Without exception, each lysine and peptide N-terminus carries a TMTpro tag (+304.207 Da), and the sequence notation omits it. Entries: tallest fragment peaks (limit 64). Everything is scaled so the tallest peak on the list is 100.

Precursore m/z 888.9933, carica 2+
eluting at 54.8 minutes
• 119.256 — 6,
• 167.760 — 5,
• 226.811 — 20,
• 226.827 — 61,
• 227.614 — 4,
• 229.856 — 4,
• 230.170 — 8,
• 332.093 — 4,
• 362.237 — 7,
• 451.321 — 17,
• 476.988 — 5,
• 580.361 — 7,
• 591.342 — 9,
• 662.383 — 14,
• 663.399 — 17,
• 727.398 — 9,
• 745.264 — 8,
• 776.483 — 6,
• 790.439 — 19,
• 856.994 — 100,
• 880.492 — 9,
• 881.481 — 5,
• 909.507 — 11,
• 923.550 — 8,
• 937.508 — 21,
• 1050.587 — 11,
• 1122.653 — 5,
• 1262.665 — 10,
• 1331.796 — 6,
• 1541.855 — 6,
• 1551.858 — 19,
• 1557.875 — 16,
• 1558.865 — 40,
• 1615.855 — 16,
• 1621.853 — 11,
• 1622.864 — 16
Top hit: GTQAQFIM[Oxidation]EK, secure
Monoisotopic mass: 1775.9737 Da; Precursor error: -0.9 ppm; Intensity explained: 52%; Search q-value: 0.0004; Order not shown by the fragments: T2-Q3
Explained peaks:
- b1, 362.237
- y1, 451.321
- y2, 580.361
- b3, 591.342
- b4, 662.383
- y3-CH4SO, 663.399
- y3, 727.398
- y4-CH4SO, 776.483
- b5, 790.439
- p-CH4SO^2, 856.994
- p-NH3^2, 880.492
- a6, 909.507
- y5-CH4SO, 923.550
- b6, 937.508
- b7, 1050.587
- y7-CH4SO, 1122.653
- b9-CH4SO, 1262.665

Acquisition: The peptides come from proteins digested with trypsin. Spectra were acquired on Orbitrap Fusion Lumos.